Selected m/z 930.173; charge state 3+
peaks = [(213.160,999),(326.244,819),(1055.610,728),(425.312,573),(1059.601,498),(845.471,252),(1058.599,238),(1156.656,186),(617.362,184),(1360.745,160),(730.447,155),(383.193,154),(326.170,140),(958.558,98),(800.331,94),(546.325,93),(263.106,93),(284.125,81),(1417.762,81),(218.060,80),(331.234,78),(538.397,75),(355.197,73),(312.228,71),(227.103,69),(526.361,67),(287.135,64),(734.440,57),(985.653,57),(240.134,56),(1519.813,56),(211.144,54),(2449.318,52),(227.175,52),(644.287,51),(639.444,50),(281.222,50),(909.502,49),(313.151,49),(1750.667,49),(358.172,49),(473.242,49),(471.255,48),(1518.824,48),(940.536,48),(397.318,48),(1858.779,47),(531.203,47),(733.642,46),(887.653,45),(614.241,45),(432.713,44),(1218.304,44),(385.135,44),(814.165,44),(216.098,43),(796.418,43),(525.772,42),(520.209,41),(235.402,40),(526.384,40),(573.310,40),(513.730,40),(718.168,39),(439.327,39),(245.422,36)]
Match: not identified

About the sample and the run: Cleavage enzyme: trypsin. Measured on Q Exactive.